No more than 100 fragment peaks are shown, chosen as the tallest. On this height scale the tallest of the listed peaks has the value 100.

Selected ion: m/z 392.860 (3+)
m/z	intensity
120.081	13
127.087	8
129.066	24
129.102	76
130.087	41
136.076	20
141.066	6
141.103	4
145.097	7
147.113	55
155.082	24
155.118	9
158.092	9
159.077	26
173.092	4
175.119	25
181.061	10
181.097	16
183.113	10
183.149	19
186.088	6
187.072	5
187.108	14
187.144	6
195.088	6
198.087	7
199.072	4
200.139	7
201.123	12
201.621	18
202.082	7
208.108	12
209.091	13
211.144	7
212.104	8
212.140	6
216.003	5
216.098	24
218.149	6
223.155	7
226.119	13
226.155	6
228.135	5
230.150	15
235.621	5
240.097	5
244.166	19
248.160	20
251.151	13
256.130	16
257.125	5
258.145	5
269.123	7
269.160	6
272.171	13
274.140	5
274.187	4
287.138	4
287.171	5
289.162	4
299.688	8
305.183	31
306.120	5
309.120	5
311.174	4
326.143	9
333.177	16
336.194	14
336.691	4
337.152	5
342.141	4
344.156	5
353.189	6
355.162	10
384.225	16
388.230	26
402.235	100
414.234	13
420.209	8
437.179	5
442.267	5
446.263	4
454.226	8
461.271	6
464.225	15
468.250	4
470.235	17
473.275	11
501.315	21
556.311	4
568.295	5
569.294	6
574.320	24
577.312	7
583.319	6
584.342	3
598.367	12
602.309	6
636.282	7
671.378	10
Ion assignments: 402.235: y4, 129.102: y1-H2O, 147.113: y1, 130.087: y1-NH3, 305.183: y3, 129.066: b2, 216.098: b3, 574.320: y6, 248.160: y2, 201.621: y4^2, 256.130: int(PGT), 384.225: y4-H2O, 230.150: y2-H2O, 226.119: int(APG), 473.275: y5, 326.143: b4-H2O, 198.087: b3-H2O, 269.123: int(ASQ-H2O), 257.125: int(QAG), 287.171: y3-H2O, 344.156: b4, 228.135: y5-H2O^2, 556.311: y6-H2O, 287.138: int(ASQ)
Sequences that fit:
1. GASQAGMTAPGTK, probability 0.99
Mods: none | Formula: C47H81N15O18S | Intensity explained: 43% | Cleavages seen: 9 of 12 | Protein match: Calponin-1 (Cnn1, Q08091) | Protein positions: 213-225 | Stretches of unproven order: G1-A2, A5-M7

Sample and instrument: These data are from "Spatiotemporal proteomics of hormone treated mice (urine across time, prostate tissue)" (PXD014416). The specimen is from Mus musculus. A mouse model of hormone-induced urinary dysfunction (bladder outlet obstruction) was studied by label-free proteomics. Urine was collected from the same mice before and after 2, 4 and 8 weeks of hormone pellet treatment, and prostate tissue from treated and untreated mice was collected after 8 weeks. Experimental condition: material: prostate; treatment: untreated; time: 8 weeks. The enzyme used for digestion was trypsin. MS instrument: Q Exactive | fragmentation: HCD.